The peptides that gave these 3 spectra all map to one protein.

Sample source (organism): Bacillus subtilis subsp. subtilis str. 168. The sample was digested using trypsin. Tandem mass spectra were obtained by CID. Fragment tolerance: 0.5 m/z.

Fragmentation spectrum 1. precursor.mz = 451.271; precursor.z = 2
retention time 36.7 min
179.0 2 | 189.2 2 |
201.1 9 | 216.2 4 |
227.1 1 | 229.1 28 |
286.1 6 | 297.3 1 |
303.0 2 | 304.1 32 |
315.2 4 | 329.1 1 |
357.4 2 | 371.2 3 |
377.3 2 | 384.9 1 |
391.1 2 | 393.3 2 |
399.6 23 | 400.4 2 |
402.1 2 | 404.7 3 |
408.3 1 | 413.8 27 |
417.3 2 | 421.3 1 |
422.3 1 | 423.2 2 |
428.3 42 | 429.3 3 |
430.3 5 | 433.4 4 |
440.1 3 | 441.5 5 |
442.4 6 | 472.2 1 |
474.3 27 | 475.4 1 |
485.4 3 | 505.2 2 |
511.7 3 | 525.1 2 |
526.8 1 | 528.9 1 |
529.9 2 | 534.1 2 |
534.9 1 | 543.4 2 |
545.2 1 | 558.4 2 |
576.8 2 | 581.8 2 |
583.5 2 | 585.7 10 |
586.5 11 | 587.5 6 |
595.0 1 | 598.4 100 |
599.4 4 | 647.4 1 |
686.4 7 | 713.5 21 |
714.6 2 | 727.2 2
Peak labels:
216.2  b2
286.1  y3-H2O
304.1  y3
315.2  b3
413.8  b8²⁺
428.3  b4
429.3  b4+i
442.4  precursor-H2O²⁺
474.3  y5
475.4  y5+i
485.4  b5
598.4  b6
599.4  b6+i
686.4  y7
713.5  b7
714.6  b7+i
Interpretation: SKVIGIDLG
P(correct): 99%

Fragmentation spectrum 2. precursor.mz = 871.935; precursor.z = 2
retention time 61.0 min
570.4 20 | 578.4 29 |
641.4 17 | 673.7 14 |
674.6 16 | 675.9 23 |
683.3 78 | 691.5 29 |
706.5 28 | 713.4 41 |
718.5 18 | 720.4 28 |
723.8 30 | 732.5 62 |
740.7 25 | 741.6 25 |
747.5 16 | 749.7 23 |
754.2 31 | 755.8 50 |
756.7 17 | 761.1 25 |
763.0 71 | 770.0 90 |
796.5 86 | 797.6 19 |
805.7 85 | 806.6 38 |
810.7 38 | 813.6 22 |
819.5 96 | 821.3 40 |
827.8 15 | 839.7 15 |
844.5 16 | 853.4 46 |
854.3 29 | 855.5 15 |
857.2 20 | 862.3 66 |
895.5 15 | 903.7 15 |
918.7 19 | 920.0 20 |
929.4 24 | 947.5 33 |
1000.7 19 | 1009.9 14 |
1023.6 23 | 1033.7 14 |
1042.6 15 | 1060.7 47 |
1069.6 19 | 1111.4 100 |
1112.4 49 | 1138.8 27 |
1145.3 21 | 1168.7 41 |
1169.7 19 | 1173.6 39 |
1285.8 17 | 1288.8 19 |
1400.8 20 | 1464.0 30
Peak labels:
570.4  y5
713.4  b13²⁺
720.4  b7
770.0  b14²⁺
796.5  y7
797.6  y7+i
819.5  b15²⁺
895.5  y8
929.4  b9-H2O
947.5  b9
1023.6  y9
1042.6  b10-H2O
1060.7  b10
1138.8  y10
1173.6  b11
1285.8  y11
1288.8  b12
1400.8  y12
Interpretation: LGGDDFDQVIIDHLVS
P(correct): 99%

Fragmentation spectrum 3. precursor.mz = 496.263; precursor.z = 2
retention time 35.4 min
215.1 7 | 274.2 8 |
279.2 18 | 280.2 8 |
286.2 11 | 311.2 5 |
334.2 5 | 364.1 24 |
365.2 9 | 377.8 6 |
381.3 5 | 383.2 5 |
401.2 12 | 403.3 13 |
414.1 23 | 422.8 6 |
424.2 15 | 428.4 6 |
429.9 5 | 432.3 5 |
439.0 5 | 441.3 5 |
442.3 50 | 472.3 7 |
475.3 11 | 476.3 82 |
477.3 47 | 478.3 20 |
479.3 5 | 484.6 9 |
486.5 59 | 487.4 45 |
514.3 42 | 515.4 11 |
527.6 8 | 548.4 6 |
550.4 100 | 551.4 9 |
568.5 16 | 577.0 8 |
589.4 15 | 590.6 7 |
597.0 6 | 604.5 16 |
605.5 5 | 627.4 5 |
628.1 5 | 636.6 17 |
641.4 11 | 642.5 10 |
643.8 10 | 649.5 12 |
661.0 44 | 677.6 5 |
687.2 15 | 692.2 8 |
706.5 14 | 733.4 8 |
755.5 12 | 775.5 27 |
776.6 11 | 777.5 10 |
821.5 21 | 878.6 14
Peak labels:
274.2  y2
286.2  b3
403.3  y3
442.3  b5
550.4  y4
551.4  y4+i
589.4  b6
590.6  b6+i
649.5  y5
706.5  y6
821.5  y7
878.6  y8
Interpretation: LGDGVFEVR
P(correct): 99%

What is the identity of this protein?
Chaperone protein DnaK (dnaK, P17820).

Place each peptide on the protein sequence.
SKVIGIDLG (2-10), LGDGVFEVR (181-189), LGGDDFDQVIIDHLVS (197-212).

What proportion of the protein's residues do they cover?
The peptides cover 34 of the 611 residues, i.e. 6%.